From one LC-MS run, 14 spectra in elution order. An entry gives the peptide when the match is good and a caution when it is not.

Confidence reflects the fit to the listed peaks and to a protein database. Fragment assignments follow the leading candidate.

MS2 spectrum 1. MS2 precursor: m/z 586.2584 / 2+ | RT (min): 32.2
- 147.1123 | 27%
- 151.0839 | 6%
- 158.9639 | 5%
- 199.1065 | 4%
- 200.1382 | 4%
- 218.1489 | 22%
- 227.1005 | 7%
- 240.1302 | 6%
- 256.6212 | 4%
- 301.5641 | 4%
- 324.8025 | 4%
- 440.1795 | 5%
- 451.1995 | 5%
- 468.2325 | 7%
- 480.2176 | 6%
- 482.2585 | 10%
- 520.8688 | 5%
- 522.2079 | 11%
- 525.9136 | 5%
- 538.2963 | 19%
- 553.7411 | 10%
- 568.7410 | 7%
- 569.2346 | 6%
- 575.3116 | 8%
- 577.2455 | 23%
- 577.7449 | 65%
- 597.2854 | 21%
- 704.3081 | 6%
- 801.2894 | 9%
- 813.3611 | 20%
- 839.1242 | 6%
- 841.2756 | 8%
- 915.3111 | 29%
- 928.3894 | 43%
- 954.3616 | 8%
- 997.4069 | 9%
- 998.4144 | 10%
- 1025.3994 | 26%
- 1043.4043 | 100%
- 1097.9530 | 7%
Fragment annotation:
m/z 147.1123: y1
m/z 218.1489: y2
m/z 482.2585: y4
m/z 597.2854: y5
m/z 813.3611: y7
m/z 928.3894: y8
m/z 1043.4043: y9
m/z 522.2079: y9++
m/z 841.2756: b7
m/z 954.3616: b8
m/z 1025.3994: b9
m/z 200.1382: y2-H2O
m/z 227.1005: b2-NH3
m/z 997.4069: a9
m/z 577.2455: precursor-H2O++
m/z 577.7449: precursor-NH3++
m/z 998.4144: a9 iso1
Top candidate: KDDTDDEIAK, carrying a sodium ion in place of a proton (+21.982 Da) at an undetermined site
Certainty: strong
Not ruled out: nothing close

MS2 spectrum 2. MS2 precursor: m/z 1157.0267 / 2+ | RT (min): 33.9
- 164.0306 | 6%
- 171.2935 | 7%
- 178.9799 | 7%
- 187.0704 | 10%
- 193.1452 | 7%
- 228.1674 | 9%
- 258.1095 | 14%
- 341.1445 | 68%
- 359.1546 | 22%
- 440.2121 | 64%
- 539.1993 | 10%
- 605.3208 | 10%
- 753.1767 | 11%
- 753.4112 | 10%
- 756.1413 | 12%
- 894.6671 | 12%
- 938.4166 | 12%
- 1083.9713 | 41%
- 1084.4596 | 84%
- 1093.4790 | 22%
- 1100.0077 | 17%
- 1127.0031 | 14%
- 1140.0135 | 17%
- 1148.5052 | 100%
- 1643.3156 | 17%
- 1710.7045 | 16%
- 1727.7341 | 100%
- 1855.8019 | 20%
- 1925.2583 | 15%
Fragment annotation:
m/z 605.3208: y5
m/z 1727.7341: y15
m/z 1855.8019: y16
m/z 187.0704: b2
m/z 258.1095: b3
m/z 359.1546: b4
m/z 1083.9713: b20++
m/z 1710.7045: y15-NH3
m/z 341.1445: b4-H2O
m/z 440.2121: b5-H2O
m/z 1148.5052: precursor-NH3++
m/z 228.1674: internal VK
Top candidate: DAATVKPTENNEEESASKQDK + a sodium ion in place of a proton (+21.982 Da) (site open)
Certainty: weak
Not ruled out: nothing close

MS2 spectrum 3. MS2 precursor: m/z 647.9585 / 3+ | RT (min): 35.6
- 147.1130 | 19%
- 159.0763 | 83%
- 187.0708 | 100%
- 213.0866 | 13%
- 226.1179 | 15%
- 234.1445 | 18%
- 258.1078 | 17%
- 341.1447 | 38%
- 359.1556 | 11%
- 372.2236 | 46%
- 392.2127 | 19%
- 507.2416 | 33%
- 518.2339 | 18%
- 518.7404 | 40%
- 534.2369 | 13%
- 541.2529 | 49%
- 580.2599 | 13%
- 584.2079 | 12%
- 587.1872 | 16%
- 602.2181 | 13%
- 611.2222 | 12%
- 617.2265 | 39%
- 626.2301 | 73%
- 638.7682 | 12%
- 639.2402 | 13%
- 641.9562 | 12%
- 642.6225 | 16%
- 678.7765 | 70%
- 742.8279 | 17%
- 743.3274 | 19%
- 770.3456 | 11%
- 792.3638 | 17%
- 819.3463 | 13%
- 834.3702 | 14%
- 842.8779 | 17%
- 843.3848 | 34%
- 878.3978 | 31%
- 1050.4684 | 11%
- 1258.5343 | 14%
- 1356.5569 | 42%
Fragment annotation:
m/z 147.1130: y1
m/z 234.1445: y2
m/z 392.2127: y4
m/z 1356.5569: y12
m/z 678.7765: y12++
m/z 742.8279: y13++
m/z 792.3638: y14++
m/z 842.8779: y15++
m/z 878.3978: y16++
m/z 187.0708: b2
m/z 258.1078: b3
m/z 359.1556: b4
m/z 819.3463: b15++
m/z 834.3702: y15-NH3++
m/z 341.1447: b4-H2O
m/z 159.0763: a2
m/z 641.9562: precursor-H2O+++
m/z 743.3274: y13++ iso1
Top candidate: DAATVKPTENNEEESASK with a sodium ion in place of a proton (+21.982 Da); the site is not settled
Certainty: strong
Not ruled out: nothing close

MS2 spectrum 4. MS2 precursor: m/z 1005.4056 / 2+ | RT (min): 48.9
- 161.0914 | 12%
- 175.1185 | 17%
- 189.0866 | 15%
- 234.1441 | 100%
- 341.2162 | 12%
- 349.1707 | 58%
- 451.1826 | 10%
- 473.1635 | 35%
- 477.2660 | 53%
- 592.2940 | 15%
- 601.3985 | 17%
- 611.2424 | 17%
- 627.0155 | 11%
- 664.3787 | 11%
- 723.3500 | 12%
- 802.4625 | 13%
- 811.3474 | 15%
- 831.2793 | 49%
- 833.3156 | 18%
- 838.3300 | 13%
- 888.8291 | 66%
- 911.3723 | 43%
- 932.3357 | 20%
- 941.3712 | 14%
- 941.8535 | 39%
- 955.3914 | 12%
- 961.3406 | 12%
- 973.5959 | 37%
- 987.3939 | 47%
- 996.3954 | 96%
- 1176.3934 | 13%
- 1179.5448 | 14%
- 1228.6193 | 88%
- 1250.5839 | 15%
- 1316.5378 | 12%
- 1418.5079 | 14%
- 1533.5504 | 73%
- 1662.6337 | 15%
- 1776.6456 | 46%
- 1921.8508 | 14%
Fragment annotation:
m/z 234.1441: y2
m/z 349.1707: y3
m/z 477.2660: y4
m/z 592.2940: y5
m/z 1179.5448: y10
m/z 1316.5378: y11
m/z 911.3723: y15++
m/z 189.0866: b2
m/z 451.1826: b4
m/z 831.2793: b7
m/z 1176.3934: b10
m/z 1418.5079: b12
m/z 1533.5504: b13
m/z 1776.6456: b15
m/z 888.8291: b15++
m/z 161.0914: a2
m/z 996.3954: precursor-H2O++
Top candidate: TSFDENDSEELEDKDSK and a sodium ion in place of a proton (+21.982 Da), position not fixed by the fragments
Certainty: strong
Not ruled out: nothing close

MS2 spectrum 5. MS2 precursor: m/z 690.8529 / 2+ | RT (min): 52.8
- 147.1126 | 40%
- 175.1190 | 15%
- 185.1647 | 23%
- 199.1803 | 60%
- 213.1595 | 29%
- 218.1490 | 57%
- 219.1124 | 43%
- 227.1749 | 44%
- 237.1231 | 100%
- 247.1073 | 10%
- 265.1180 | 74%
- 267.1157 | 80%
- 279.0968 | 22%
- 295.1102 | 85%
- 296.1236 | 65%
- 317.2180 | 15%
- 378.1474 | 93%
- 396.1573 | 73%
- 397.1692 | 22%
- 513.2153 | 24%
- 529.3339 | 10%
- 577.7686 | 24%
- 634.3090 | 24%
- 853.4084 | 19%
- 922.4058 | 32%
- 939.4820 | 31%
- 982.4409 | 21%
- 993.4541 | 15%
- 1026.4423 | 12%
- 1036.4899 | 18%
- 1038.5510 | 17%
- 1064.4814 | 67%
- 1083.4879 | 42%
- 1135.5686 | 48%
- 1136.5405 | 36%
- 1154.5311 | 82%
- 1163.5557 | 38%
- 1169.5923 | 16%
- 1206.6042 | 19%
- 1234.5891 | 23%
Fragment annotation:
m/z 147.1126: y1
m/z 218.1490: y2
m/z 317.2180: y3
m/z 853.4084: y8
m/z 982.4409: y9
m/z 1083.4879: y10
m/z 1154.5311: y11
m/z 577.7686: y11++
m/z 634.3090: y12++
m/z 227.1749: b2
m/z 922.4058: b8
m/z 993.4541: b9
m/z 1064.4814: b10
m/z 1163.5557: b11
m/z 1234.5891: b12
m/z 199.1803: a2
m/z 1036.4899: a10
Top candidate: LLATEQEDAAVAK plus a sodium ion in place of a proton (+21.982 Da), site not determined
Certainty: strong
Not ruled out: nothing close

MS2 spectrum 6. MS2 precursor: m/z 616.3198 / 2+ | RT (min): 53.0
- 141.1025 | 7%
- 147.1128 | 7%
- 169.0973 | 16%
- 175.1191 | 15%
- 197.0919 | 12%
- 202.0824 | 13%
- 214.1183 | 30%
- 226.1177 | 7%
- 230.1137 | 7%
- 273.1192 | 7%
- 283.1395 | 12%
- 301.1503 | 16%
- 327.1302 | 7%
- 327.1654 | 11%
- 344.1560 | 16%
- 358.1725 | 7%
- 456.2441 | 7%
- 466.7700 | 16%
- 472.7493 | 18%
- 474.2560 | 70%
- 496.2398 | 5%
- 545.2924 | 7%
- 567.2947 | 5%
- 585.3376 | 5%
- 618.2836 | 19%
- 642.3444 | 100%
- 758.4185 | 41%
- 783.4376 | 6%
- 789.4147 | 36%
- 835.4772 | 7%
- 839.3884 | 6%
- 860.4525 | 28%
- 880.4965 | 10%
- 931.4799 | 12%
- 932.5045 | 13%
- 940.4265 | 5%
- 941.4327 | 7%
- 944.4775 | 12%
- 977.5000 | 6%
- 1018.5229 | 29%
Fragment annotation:
m/z 147.1128: y1
m/z 474.2560: y4
m/z 545.2924: y5
m/z 642.3444: y6
m/z 789.4147: y7
m/z 860.4525: y8
m/z 931.4799: y9
m/z 1018.5229: y10
m/z 214.1183: b2
m/z 301.1503: b3
m/z 456.2441: y4-H2O
m/z 197.0919: b2-NH3
m/z 283.1395: b3-H2O
m/z 141.1025: internal PA-CO
m/z 169.0973: internal PA
m/z 202.0824: internal NS
m/z 230.1137: internal SAA
m/z 273.1192: internal NSA
m/z 344.1560: internal NSAA
m/z 496.2398: internal PAPTE
Top candidate: VNSAAFPAPTEK
Certainty: moderate
Not ruled out: nothing close

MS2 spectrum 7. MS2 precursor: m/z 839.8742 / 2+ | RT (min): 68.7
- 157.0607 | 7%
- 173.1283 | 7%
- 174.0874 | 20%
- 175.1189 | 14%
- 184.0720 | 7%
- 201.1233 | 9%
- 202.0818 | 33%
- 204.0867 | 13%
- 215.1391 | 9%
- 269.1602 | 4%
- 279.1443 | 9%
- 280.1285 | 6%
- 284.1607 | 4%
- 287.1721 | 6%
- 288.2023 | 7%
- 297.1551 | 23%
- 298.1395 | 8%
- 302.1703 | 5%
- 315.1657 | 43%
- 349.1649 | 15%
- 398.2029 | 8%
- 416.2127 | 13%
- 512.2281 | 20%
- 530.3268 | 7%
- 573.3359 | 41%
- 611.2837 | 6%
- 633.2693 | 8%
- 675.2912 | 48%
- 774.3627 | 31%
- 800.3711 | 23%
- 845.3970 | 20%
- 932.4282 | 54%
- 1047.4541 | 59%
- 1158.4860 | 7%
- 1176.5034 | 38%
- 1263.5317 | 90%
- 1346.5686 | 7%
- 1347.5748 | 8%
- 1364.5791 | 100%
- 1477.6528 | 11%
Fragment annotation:
m/z 175.1189: y1
m/z 349.1649: y3
m/z 512.2281: y4
m/z 675.2912: y5
m/z 774.3627: y6
m/z 845.3970: y7
m/z 932.4282: y8
m/z 1047.4541: y9
m/z 1176.5034: y10
m/z 1263.5317: y11
m/z 1364.5791: y12
m/z 1477.6528: y13
m/z 202.0818: b2
m/z 315.1657: b3
m/z 416.2127: b4
m/z 1158.4860: y10-H2O
m/z 1346.5686: y12-H2O
m/z 184.0720: b2-H2O
m/z 297.1551: b3-H2O
m/z 298.1395: b3-NH3
m/z 398.2029: b4-H2O
m/z 174.0874: a2
m/z 287.1721: a3
m/z 173.1283: internal SL-CO
m/z 201.1233: internal SL
m/z 215.1391: internal LT
m/z 284.1607: internal SLT-H2O
m/z 302.1703: internal SLT
m/z 1347.5748: y12-H2O iso1
Top candidate: NSLTSEDSAVYYCAR
Certainty: very strong
Not ruled out: nothing close
Bonds covered: 12 of 14 | Specificity: one end was not made by the enzyme

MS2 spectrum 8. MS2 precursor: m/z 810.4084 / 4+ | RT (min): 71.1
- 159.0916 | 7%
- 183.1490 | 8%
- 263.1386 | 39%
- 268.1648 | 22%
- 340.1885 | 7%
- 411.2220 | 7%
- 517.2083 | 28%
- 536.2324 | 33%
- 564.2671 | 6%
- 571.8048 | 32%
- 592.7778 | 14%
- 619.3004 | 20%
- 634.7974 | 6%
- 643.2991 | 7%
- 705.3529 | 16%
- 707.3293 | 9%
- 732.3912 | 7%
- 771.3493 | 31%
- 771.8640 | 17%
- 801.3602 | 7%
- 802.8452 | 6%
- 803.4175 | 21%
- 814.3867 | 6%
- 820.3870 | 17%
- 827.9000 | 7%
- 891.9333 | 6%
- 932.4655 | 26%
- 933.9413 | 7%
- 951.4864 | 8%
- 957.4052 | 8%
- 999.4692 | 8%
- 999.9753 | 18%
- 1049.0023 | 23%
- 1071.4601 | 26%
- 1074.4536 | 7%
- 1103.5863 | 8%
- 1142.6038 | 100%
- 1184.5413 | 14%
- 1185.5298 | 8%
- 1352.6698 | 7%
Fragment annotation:
m/z 619.3004: y5
m/z 732.3912: y6
m/z 803.4175: y7
m/z 932.4655: y8
m/z 1142.6038: y10
m/z 571.8048: y10++
m/z 957.4052: b9
m/z 1071.4601: b11
m/z 536.2324: b11++
m/z 1184.5413: b12
m/z 592.7778: b12++
m/z 643.2991: b13++
m/z 707.3293: b14++
m/z 771.3493: b15++
m/z 827.9000: b16++
m/z 891.9333: b18++
m/z 999.4692: b20++
m/z 1049.0023: b21++
m/z 634.7974: b13-NH3++
m/z 933.9413: b19-NH3++
m/z 340.1885: internal PLE
m/z 411.2220: internal PLEA
m/z 999.9753: b20++ iso1
Top candidate: HTHVQD(-h2o)GEAGGITQQIGATNVPLEAINEQTK
Certainty: very weak
Not ruled out: HTHVQDGE(-h2o)AGGITQQIGATNVPLEAINEQTK, very weak

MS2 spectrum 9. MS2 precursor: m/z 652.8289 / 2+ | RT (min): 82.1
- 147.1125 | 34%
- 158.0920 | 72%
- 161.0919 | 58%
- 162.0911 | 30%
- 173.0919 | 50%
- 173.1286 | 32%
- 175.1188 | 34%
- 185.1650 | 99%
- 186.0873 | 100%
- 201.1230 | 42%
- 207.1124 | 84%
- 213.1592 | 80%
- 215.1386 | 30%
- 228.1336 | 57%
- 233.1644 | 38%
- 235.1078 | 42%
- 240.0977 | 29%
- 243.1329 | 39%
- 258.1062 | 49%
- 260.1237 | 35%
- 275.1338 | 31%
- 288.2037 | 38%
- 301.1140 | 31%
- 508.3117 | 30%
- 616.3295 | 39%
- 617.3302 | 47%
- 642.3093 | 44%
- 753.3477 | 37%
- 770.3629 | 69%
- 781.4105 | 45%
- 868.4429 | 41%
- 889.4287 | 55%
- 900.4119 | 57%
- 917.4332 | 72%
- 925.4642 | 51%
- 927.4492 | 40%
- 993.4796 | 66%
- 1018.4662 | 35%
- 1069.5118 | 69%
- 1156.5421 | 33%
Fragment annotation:
m/z 175.1188: y1
m/z 288.2037: y2
m/z 889.4287: y7
m/z 1018.4662: y8
m/z 173.0919: b2
m/z 158.0920: y1-NH3
Top candidate: TALEEVEEDLR at M+1
Certainty: moderate
Not ruled out: nothing close

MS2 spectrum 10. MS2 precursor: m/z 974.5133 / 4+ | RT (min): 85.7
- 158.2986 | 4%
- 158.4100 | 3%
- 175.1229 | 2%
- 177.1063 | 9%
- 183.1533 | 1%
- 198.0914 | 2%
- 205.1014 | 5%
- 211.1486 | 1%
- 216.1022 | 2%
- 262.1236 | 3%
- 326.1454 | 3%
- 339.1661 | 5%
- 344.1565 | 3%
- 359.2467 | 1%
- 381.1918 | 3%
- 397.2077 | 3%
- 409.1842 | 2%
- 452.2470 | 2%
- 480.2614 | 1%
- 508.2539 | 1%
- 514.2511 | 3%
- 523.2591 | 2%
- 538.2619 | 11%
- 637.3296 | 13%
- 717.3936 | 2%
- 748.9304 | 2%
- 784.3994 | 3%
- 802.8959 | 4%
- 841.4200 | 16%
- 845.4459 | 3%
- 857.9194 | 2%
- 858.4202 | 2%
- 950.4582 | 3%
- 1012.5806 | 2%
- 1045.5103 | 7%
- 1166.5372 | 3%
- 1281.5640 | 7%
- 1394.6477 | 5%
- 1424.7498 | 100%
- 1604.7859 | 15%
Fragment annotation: no assignments
Top candidate: unidentified

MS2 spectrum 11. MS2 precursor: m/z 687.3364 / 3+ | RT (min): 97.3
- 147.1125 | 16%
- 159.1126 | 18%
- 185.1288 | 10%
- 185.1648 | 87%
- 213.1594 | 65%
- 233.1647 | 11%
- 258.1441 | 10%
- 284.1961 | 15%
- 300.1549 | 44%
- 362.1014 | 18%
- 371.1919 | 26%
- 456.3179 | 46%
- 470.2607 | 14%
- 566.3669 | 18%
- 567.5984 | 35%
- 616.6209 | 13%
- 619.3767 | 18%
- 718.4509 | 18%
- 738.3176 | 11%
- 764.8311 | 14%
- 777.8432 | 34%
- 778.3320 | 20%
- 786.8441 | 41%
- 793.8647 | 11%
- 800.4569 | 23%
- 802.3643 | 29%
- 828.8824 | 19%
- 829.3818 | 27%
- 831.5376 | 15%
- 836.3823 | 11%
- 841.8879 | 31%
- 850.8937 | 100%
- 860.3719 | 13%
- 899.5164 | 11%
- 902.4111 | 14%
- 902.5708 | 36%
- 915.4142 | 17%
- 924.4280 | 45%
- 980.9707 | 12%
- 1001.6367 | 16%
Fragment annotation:
m/z 147.1125: y1
m/z 802.3643: y14++
m/z 850.8937: y15++
m/z 567.5984: y15+++
m/z 924.4280: y16++
m/z 616.6209: y16+++
m/z 980.9707: y17++
m/z 213.1594: b2
m/z 258.1441: y2-H2O
m/z 841.8879: y15-H2O++
m/z 915.4142: y16-H2O++
m/z 185.1648: a2
m/z 300.1549: internal GLE
Top candidate: VLFPGNSTQYNILEGLEK, carrying a calcium ion in place of two protons (+37.947 Da) at an undetermined site
Certainty: weak
Not ruled out: nothing close

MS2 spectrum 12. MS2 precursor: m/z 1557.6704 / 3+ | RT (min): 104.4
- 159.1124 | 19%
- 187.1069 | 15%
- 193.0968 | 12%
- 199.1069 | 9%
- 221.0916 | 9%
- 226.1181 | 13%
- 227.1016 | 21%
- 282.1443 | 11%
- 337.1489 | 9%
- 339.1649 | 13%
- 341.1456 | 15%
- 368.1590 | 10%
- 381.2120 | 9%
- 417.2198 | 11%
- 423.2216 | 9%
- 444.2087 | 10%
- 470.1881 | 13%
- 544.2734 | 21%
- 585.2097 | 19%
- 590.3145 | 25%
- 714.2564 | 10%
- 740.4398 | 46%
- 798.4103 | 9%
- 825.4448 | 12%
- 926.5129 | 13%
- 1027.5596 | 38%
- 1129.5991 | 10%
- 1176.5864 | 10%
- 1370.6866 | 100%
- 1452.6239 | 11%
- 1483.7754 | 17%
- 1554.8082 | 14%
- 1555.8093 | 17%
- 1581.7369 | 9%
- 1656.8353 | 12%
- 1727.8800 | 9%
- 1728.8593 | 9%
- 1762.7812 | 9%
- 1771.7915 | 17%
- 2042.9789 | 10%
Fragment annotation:
m/z 417.2198: y3
m/z 740.4398: y6
m/z 926.5129: y7
m/z 1027.5596: y8
m/z 1370.6866: y11
m/z 1483.7754: y12
m/z 1554.8082: y13
m/z 187.1069: b2
m/z 1762.7812: y30-NH3++
m/z 159.1124: a2
m/z 199.1069: internal EP-CO
m/z 227.1016: internal EP
m/z 1555.8093: y13 iso1
Top candidate: SVEPQ(deam)DEDEVEGDMLEDEEEEGHWEATALPMDTWPLLQNR at M+1
Certainty: very weak
Not ruled out: SVEPQDEDEVEGDMLEDEEEEGHWEATALPMDTWPLLQNR at M+2, very weak

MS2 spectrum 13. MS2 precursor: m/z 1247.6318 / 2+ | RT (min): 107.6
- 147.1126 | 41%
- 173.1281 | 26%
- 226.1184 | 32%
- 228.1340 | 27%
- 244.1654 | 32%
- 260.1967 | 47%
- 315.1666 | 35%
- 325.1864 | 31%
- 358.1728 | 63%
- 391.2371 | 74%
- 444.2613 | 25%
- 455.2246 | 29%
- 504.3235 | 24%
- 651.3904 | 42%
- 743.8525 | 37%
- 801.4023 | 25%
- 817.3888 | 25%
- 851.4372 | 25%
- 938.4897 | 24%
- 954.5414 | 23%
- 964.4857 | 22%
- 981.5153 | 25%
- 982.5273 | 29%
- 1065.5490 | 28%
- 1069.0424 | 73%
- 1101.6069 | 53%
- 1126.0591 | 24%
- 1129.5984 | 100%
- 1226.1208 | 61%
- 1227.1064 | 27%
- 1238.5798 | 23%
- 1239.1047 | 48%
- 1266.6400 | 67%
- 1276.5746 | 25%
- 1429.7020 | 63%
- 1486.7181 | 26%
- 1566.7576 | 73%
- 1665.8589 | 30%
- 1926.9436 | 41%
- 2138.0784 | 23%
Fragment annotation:
m/z 147.1126: y1
m/z 260.1967: y2
m/z 391.2371: y3
m/z 504.3235: y4
m/z 651.3904: y5
m/z 981.5153: y8
m/z 1266.6400: y11
m/z 1429.7020: y12
m/z 1566.7576: y13
m/z 1926.9436: y17
m/z 1069.0424: y19++
m/z 1126.0591: y20++
m/z 358.1728: b3
m/z 455.2246: b4
m/z 1065.5490: b10
m/z 964.4857: y8-NH3
m/z 226.1184: b2-H2O
m/z 1239.1047: precursor-NH3++
m/z 228.1340: internal IN
m/z 315.1666: internal VTN
m/z 325.1864: internal INP
m/z 982.5273: y8 iso1
Top candidate: (carb)-SINPLGGFVHYGEVTNDFIMLK
Certainty: strong
Not ruled out: nothing close
Bonds covered: 13 of 21

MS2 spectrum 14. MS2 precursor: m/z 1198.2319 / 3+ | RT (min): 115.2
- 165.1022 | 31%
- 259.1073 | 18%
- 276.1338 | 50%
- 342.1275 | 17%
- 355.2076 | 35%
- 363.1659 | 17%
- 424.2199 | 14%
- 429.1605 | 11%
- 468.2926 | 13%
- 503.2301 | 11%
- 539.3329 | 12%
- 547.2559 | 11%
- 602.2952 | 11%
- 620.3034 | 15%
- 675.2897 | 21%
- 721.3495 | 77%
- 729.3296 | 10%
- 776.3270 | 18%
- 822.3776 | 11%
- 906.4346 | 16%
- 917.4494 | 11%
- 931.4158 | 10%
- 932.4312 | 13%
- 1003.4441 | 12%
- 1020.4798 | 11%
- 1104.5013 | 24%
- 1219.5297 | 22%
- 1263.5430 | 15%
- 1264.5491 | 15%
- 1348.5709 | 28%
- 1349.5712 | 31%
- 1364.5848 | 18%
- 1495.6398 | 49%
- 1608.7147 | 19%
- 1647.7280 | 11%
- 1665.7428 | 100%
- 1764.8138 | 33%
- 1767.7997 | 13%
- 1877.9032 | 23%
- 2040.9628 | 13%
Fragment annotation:
m/z 675.2897: y5
m/z 932.4312: y8
m/z 1263.5430: y11
m/z 1364.5848: y12
m/z 1764.8138: y16
m/z 1264.5491: y11 iso1
Top candidate: SKATLTVDKPSSTAYM(ox)Q(deam)LSSLTSEDSAVYYCAR at M+2
Certainty: very weak
Not ruled out: SKATLTVDKPSSTAYM(ox)QLSSLTSEDSAVYYCAR at M+3, very weak

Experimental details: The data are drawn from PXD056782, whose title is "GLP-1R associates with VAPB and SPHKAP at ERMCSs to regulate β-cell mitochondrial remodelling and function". This one is from Rattus norvegicus. Conditions of this sample: material: beta cell line (insulinoma cells); extract: anti-FLAG co-immunoprecipitate, on-bead tryptic digest. Cleaved with trypsin. Precursors were fragmented using HCD; instrument: Q Exactive.